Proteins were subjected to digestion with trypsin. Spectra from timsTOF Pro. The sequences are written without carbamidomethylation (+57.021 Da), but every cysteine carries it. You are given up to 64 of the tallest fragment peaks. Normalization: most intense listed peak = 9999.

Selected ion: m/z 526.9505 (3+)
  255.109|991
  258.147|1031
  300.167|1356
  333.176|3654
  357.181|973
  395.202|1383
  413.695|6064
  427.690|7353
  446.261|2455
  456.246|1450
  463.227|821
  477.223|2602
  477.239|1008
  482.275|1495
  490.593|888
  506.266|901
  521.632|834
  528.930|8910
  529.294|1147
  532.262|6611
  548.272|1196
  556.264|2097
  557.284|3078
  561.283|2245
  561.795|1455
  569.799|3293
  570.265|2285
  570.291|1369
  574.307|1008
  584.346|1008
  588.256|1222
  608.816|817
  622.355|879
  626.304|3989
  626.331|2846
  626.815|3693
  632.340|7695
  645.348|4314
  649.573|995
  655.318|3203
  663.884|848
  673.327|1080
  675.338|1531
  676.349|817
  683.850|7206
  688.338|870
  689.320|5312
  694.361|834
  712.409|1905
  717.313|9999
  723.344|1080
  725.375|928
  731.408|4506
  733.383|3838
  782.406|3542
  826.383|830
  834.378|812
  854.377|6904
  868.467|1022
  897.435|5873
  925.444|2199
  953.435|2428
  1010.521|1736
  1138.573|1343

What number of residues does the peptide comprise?
Number of residues: 13.

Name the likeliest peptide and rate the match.
  IVDLQLDHIHGYR, 99%

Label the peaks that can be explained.
y3 395.202; y4 532.262; y5 645.348; y6 782.406; y7 897.435; y8 1010.521; y9 1138.573; y9²⁺ 569.799; y10²⁺ 626.331; y11²⁺ 683.850; y12²⁺ 733.383; y9-NH3²⁺ 561.283; y11-NH3²⁺ 675.338; b12-NH3²⁺ 694.361; int(VDLQ) 456.246

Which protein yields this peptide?
Echinoderm microtubule-associated protein-like 6 (XAT740_LOCUS15433, A0A814K488, Adineta ricciae), residues 1500 to 1512; it is shared, with other genes numbering 12.

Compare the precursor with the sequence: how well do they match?
Taking 526.9511 as the calculated m/z, the error equals -1.1 ppm.

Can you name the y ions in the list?
y3, y4, y5, y6, y7, y8, y9, y10, y11 and y12.